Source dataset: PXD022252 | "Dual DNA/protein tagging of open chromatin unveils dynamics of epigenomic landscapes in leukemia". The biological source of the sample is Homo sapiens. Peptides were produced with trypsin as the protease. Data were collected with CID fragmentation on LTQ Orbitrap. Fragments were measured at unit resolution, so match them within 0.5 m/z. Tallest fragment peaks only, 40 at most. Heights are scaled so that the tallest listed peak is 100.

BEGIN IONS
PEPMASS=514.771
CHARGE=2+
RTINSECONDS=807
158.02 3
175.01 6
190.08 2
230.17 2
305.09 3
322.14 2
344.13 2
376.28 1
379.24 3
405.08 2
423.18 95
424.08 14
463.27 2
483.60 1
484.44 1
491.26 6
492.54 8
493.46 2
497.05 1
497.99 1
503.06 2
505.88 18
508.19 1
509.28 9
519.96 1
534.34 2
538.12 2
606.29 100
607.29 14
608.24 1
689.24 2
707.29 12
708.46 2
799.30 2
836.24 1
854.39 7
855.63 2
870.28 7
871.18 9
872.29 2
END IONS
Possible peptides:
1. (tmt)-GGFN(deam)TFR, confident, 99%
Modified residues: a TMT 6/10/11-plex tag on the N-terminus and deamidation on N4 | Molecular formula: C44[13C]4H70N11[15N]O13 | Intensity explained: 82% | Protein match: Probable ATP-dependent RNA helicase DDX5 (DDX5, P17844) | Species: Homo sapiens
Identified fragments: y1-NH3 = 158.02 | y1 = 175.01 | y2-NH3 = 305.09 | y2 = 322.14 | b2 = 344.13 | y3-H2O = 405.08 | y3 = 423.18 | y3 isotope = 424.08 | a3 = 463.27 | b3 = 491.26 | p-H2O^2 = 505.88 | y4 = 538.12 | b4 = 606.29 | b4 isotope = 607.29 | b5-H2O = 689.24 | b5 = 707.29 | b5 isotope = 708.46 | b6 = 854.39